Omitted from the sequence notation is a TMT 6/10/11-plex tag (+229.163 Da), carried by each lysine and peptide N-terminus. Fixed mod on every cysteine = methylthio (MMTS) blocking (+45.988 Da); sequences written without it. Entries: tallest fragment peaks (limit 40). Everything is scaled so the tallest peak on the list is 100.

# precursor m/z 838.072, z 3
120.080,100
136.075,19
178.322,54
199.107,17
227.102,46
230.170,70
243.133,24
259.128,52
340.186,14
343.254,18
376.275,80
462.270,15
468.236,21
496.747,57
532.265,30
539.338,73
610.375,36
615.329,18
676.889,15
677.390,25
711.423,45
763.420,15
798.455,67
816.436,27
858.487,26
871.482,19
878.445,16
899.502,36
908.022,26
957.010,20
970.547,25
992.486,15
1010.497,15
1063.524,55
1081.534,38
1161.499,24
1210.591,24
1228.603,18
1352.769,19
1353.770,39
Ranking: {"LS(ph)TYSDGGAFFSATSTAYK": "40%", "LST(ph)YSDGGAFFSATSTAYK": "35%", "LSTYS(ph)DGGAFFSATSTAYK": "25%"}
Annotated peaks for the leading candidate: 120.080 [imm F], 136.075 [imm Y], 230.170 [tag ion], 343.254 [b1], 376.275 [y1], 539.338 [y2], 610.375 [y3], 711.423 [y4], 763.420 [b5-H3PO4], 798.455 [y5], 878.445 [b6-H3PO4], 899.502 [y6], 970.547 [y7], 992.486 [b8-H3PO4], 1063.524 [b9-H3PO4], 1161.499 [b9], 1210.591 [b10-H3PO4]

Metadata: The sample was prepared from Mus musculus. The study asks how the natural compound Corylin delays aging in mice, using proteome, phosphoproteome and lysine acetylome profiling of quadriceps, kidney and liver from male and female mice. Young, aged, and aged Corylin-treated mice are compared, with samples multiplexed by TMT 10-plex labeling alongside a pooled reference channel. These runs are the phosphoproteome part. Sample conditions: strain: C57BL/6J; material: quadriceps muscle; extract: TiO2 phosphopeptide enrichment (acetyl-lysine flow-through); sex: female; mixed groups: young, aged, aged + Corylin, pooled reference. Peptides were generated by digestion with trypsin. Measured on Orbitrap Fusion Lumos.